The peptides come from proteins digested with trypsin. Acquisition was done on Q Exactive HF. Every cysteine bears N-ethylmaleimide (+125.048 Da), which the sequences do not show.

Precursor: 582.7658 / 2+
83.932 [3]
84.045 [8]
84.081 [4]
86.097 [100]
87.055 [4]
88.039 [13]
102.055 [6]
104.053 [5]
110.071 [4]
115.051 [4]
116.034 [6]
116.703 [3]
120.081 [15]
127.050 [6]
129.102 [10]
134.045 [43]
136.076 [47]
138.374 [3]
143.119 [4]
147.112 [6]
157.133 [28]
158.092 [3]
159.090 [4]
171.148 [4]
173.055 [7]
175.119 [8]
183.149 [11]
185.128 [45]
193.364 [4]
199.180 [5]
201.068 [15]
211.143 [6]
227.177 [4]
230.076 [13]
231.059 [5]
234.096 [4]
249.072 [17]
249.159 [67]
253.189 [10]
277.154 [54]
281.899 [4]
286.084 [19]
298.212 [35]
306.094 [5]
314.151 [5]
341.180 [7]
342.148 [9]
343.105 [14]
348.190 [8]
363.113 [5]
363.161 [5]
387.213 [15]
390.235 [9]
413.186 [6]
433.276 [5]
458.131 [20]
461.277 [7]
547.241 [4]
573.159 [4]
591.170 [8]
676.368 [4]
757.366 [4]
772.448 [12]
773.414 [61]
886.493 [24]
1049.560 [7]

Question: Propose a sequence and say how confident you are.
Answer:
- ALLYLCGGDD (0.99)

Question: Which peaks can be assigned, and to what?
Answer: 134.045 = y_1 | 249.072 = y_2 | 306.094 = y_3 | 363.113 = y_4 | 591.170 = y_5 | 185.128 = b_2 | 298.212 = b_3 | 461.277 = b_4 | 116.034 = y_1-H2O | 231.059 = y_2-H2O | 573.159 = y_5-H2O | 157.133 = a_2 | 230.076 = internal GGD | 343.105 = internal CGG | 390.235 = internal LLY | 458.131 = internal CGGD | 86.097 = immonium L/I | 88.039 = immonium D | 136.076 = immonium Y

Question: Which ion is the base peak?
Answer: The ion immonium L/I gives the peak at m/z 86.097; it corresponds to the immonium ion of leucine or isoleucine.

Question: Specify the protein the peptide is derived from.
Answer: Annexin A2 (Anxa2, Q07936), residues 330 to 339 (other genes whose proteins hold it: 1).

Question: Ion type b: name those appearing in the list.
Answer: b2, b3 and b4.